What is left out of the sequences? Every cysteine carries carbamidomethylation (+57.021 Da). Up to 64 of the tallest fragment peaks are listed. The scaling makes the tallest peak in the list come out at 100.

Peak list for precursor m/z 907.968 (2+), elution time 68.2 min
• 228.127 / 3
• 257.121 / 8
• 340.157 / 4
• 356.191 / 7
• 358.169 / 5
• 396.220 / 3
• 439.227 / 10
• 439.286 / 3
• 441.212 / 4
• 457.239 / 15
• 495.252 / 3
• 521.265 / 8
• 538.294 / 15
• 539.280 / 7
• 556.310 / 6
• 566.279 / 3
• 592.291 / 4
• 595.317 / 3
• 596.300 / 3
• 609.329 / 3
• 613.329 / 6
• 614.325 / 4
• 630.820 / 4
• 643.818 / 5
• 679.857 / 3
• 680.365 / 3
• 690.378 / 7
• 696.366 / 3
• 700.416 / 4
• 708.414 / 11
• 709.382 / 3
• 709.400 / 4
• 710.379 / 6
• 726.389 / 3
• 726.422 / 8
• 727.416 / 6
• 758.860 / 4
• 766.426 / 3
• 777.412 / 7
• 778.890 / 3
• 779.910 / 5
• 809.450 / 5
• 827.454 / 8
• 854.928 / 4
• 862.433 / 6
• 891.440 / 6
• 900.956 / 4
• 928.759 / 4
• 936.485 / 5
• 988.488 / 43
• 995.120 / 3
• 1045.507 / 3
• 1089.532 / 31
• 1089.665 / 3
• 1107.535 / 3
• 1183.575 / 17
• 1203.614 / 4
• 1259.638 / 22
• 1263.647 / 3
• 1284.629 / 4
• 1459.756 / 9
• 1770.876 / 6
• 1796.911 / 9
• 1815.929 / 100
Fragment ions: 891.440 -> y8+, 988.488 -> y9+, 1089.532 -> y10+, 1259.638 -> y12+, 679.857 -> y13++, 1459.756 -> y14+, 779.910 -> y15++, 257.121 -> b3+, 356.191 -> b4+, 457.239 -> b5+, 556.310 -> b6+, 613.329 -> b7+, 726.422 -> b8+, 827.454 -> b9+, 439.227 -> b5-H2O+, 538.294 -> b6-H2O+, 539.280 -> b6-NH3+, 595.317 -> b7-H2O+, 596.300 -> b7-NH3+, 709.382 -> b8-NH3+, 809.450 -> b9-H2O+, 680.365 -> y13++ isotope
Potential peptides:
  ANAVTVGITPDASCIIGR [strong, 90%]
PTMs: only the fixed ones; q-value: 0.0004; Protein match: protein-glutamine gamma-glutamyltransferase (LOC113065965, A0A6P6M999); Position in protein: 133-150; Order not shown by the fragments: A1-A3, D11-R18

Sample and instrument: The proteins underwent trypsin digestion. Data were collected on timsTOF Pro.